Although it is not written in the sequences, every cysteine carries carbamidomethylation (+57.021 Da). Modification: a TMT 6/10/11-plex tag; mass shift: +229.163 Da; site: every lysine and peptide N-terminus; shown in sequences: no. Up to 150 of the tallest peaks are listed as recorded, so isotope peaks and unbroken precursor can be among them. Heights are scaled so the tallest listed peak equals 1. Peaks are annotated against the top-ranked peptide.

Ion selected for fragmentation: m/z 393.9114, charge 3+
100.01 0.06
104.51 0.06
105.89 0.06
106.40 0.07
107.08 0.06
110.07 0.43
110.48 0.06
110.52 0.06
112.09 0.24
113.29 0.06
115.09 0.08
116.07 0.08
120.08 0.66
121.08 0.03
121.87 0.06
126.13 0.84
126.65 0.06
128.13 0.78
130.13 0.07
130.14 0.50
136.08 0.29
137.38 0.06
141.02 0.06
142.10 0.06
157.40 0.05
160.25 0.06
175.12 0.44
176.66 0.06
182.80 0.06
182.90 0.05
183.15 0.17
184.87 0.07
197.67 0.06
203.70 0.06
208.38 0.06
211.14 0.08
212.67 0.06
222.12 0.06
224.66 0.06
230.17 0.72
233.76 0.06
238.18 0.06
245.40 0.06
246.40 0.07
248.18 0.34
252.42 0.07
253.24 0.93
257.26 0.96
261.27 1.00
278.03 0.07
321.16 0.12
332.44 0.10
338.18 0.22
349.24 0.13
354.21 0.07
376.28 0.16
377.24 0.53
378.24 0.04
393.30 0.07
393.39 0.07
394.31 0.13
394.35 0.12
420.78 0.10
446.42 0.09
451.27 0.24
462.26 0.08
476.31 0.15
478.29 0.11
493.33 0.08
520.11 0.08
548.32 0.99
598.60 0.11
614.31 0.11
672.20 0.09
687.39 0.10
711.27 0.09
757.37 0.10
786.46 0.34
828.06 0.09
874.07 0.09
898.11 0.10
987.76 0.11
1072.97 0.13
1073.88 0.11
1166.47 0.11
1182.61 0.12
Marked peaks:
mz,ion
175.12,y1 +R
338.18,y2 +Y
451.27,y3 +I
548.32,y4 +P
377.24,b1 +F
476.31,b2 +V
321.16,y2-17
687.39,y5-17
786.46,y6-17
349.24,a1
112.09,Imm-R-17
120.08,Imm-F
136.08,Imm-Y
230.17,tag ion
126.13,tag reporter
128.13,tag reporter
130.13,tag reporter
130.14,tag reporter
121.08,Imm-F isotope
378.24,b1 isotope
Peptide call: FVRPIYR
Confidence: firm, 99%
Mods: only the fixed ones
Calculated mass: 1178.7127 Da
Precursor mass error: -0.3 ppm
Bond coverage: 6 of 6
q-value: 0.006
Organism: Mytilus galloprovincialis
Precursor neutral mass: 1178.712 Da
Stretches of unproven order: none

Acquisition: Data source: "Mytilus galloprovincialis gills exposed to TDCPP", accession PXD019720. Organism(s): Mytilus galloprovincialis. Conditions of this sample: run type: fraction series; material: gills; mixed conditions: control, solvent control (acetone) and TDCPP 10 µg/L at 7 and 28 days; extract: high pH reversed-phase peptide fraction; fraction: fraction 8. The protease here was trypsin. Analysis was carried out on LTQ Orbitrap Elite.